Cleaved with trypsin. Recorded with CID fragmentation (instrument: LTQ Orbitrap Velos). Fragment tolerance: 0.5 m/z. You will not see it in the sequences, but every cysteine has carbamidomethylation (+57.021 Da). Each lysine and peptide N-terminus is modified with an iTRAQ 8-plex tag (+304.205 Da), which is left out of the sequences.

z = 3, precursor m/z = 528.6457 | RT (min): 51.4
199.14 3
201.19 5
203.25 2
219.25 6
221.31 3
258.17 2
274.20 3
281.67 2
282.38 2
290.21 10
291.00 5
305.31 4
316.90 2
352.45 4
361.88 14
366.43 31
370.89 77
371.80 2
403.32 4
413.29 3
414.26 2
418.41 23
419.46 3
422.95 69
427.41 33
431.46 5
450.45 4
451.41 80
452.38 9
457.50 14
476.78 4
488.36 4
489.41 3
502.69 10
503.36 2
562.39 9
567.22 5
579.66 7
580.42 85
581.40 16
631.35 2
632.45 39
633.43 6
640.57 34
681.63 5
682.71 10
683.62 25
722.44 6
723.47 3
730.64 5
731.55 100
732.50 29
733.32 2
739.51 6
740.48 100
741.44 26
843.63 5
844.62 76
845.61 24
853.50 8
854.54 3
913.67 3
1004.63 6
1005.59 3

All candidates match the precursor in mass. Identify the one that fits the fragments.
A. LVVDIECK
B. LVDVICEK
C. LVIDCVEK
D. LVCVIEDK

B

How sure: firm, 99%
Fragment assignments: b4++ 366.43, y3++ 370.89, b1 418.41, b1 M+1 419.46, b5++ 422.95, y4++ 427.41, y1 451.41, y1 M+1 452.38, y5++ 476.78, b6++ 502.69, y2-H2O 562.39, y2 580.42, y2 M+1 581.40, b3 632.45, b3 M+1 633.43, y3-H2O 722.44, b4 731.55, b4 M+1 732.50, y3 740.48, y3 M+1 741.44, b5 844.62, b5 M+1 845.61, y4 853.50, y4 M+1 854.54, b6 1004.63, b6 M+1 1005.59